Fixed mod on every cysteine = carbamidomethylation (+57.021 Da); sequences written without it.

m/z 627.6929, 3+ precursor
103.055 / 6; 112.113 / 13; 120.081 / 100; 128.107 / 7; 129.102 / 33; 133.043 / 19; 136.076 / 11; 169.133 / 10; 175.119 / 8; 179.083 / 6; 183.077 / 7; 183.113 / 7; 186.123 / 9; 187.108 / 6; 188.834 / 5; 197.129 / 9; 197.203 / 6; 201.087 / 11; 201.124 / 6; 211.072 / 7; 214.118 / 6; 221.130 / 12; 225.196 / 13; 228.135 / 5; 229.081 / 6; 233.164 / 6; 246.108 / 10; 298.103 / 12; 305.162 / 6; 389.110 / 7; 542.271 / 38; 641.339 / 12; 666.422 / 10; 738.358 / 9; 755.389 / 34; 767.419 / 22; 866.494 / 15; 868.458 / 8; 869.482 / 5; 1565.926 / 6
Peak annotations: imm(F) at 120.081 | imm(Y) at 136.076 | b3-H2O++ at 169.133 | internal VT-H2O at 183.113 | internal NV-CO at 186.123 | internal PV at 197.129 | internal VT at 201.124 | internal NV at 214.118 | internal LN at 228.135 | y2-NH3+ at 305.162 | y4+ at 542.271 | y5+ at 641.339 | b6+ at 666.422 | y6-NH3+ at 738.358 | y6+ at 755.389 | y7+ at 868.458
Ranked matches:
* IKIDPVVTFLNVGYRF 0.90
Chemical formula: C91H141N21O22; Calculated monoisotopic mass: 1880.0560 Da; Error: +0.5 ppm; Explained intensity: 53%; Cleavages seen: 5 of 15; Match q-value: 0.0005; Organism: Cupriavidus necator; Residues whose order the peaks leave open: I1-V6, V7-F9, G13-F16

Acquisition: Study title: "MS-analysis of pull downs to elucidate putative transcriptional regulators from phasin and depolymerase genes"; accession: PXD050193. The sample material stems from Cupriavidus necator H16. Conditions of this sample: strain: Re2058/pCB113 (derived from H16); material: promoter pull-down eluate from crude protein extract; medium: mineral salts medium with canola oil and urea; treatment: promoter DNA pull-down. Proteolysis: trypsin. MS/MS acquired on Q Exactive HF. Where isotope peaks gave a fragment's charge, it was converted to its singly charged m/z.